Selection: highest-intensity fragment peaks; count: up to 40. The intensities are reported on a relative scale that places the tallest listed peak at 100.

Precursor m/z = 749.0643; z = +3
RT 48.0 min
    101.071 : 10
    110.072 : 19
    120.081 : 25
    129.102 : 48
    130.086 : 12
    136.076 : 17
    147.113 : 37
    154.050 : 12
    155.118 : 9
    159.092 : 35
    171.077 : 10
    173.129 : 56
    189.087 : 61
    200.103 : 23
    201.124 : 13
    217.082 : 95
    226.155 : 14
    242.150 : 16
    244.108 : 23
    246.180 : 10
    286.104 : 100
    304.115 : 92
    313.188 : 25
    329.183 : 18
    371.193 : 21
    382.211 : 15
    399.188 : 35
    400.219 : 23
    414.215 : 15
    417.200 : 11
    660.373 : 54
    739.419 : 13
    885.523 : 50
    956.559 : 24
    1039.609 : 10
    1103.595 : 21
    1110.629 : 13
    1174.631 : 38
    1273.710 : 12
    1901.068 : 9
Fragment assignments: 147.113 = y1 +K, 246.180 = y2 +V, 660.373 = y6, 885.523 = y8 +PK, 956.559 = y9 +A, 1103.595 = y10 +M[Oxidation], 1174.631 = y11 +A, 1273.710 = y12 +V, 217.082 = b2 +SE, 304.115 = b3 +S, 417.200 = b4 +I, 129.102 = y1-H2O, 130.086 = y1-NH3, 1110.629 = y11-CH4SO, 286.104 = b3-H2O, 399.188 = b4-H2O, 189.087 = a2, 173.129 = internal SI-CO, 200.103 = internal QA, 201.124 = internal SI, 226.155 = internal PK, 242.150 = internal IQ, 244.108 = internal GW, 313.188 = internal IQA, 329.183 = internal SIQ, 400.219 = internal SIQA, 414.215 = internal GWVA, 101.071 = imm Q, 136.076 = imm Y, 159.092 = imm W
Interpretation: SESIQALGWVAM[Oxidation]APKPGPYVK (prob. 0.99)
Mods: oxidation on M12 | Chemical formula: C103H161N25O29S | Precursor mass error: +4.4 ppm | Explained intensity: 88% | Protein's organism: Homo sapiens

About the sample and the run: The sample derives from Homo sapiens. Fragmentation was done with HCD.